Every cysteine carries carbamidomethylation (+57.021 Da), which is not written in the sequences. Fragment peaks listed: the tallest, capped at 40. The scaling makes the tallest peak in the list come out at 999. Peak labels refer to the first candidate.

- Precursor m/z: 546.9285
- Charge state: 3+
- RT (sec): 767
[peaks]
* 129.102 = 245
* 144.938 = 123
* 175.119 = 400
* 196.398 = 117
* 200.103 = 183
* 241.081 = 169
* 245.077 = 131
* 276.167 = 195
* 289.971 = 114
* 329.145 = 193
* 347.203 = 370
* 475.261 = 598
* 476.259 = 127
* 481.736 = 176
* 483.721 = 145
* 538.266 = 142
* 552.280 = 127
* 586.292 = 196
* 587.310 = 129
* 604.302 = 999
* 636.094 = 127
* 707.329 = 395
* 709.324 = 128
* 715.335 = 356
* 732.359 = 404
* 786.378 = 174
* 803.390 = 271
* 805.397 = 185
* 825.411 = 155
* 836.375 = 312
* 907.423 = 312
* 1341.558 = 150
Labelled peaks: 175.12 [y(1)]; 276.17 [y(2)]; 347.20 [y(3)]; 475.26 [y(4)]; 604.30 [y(5)]; 732.36 [y(6)]; 803.39 [y(7)]; 707.33 [b(6)]; 836.38 [b(7)]; 907.42 [b(8)]; 586.29 [y(5)-18]; 715.34 [y(6)-17]; 786.38 [y(7)-17]; 200.10 [int AQ]; 245.08 [int DE]; 329.15 [int EAQ]
Peptide candidates:
#1 KSFTQDEAQEQATR [0.99]
Formula: C67H107N21O27 | Calculated mass: 1637.7645 Da | Precursor mass error: -0.5 ppm | Explained intensity: 70% | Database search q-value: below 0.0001 | Source protein: Eukaryotic translation initiation factor 3 subunit A (egl-45, P34339) | Protein positions: 317-330 | Precursor neutral mass: 1637.764 Da | Order taken from the database: K1-D6

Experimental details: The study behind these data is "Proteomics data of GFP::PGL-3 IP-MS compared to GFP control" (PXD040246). The sample was obtained from Caenorhabditis elegans. Sample details: material: embryos; treatment: heat stress (26 °C); extract: GFP-Trap immunoprecipitation. Digestion protease: trypsin. Measured on Orbitrap Exploris 480 (HCD).